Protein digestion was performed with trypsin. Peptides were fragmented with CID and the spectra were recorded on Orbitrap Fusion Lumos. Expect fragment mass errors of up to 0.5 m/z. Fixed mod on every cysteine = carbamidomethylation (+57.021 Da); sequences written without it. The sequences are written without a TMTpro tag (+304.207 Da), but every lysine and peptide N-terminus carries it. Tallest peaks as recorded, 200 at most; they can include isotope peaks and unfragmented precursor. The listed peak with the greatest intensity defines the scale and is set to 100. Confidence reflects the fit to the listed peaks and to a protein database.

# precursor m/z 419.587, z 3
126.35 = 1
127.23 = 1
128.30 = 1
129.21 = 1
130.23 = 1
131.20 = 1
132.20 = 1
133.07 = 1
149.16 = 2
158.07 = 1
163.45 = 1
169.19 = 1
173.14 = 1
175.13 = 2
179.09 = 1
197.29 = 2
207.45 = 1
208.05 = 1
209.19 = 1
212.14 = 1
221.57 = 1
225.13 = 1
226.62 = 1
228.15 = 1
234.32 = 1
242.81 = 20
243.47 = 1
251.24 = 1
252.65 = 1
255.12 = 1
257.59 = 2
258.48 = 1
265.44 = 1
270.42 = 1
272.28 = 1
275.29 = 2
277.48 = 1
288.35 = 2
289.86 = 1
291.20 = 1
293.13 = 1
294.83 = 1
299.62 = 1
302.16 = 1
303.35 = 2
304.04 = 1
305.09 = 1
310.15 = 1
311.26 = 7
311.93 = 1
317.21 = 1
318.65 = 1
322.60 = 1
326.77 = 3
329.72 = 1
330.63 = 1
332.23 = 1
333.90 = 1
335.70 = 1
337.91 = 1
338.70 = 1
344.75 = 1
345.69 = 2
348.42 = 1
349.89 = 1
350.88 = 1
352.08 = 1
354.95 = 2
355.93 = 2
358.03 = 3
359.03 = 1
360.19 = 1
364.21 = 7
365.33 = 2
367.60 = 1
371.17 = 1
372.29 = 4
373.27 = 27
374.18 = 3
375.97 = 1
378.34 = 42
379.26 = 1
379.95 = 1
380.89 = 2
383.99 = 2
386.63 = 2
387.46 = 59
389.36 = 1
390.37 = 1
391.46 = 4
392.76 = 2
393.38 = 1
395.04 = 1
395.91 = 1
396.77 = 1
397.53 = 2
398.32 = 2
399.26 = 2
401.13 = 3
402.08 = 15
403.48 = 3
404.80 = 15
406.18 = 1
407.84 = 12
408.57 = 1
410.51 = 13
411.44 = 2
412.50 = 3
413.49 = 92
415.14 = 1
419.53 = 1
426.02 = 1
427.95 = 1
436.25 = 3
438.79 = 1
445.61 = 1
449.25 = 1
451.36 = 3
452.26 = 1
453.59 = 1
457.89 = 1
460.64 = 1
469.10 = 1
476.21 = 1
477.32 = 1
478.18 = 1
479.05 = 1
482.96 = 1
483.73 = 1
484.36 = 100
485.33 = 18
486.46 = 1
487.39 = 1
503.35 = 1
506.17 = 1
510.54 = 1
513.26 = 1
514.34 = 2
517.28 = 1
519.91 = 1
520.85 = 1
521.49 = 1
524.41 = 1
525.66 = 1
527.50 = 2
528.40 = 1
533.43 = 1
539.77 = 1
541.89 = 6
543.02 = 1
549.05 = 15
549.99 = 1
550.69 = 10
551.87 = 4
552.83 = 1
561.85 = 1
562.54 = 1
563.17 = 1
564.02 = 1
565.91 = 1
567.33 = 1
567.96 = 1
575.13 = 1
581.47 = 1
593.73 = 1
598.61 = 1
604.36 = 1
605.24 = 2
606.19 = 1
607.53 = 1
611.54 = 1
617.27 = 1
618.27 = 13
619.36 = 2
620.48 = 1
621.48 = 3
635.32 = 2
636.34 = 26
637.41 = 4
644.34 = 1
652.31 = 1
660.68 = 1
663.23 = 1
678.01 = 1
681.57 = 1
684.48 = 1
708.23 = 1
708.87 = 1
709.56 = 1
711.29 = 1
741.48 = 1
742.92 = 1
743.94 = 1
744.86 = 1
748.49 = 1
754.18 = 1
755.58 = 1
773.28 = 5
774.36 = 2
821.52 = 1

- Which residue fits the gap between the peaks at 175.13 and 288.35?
  The step is 113.22; leucine or isoleucine (L/I) has residue mass 113.08 and matches it.

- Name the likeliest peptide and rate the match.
  MLSHPVIR
Conf.: 99%

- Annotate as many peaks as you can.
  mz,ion
175.13,y_1
288.35,y_2
484.36,y_4
242.81,y_4++
621.48,y_5
311.26,y_5++
436.25,b_1
636.34,b_3
773.28,b_4
541.89,b_7++
618.27,b_3-H2O
378.34,b_4-H2O++
387.46,b_4++ or y_3
413.49,prec-H2O+++
619.36,b_3-H2O iso1
637.41,b_3 iso1
774.36,b_4 iso1

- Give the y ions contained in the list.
  y1, y2, y4 and y5.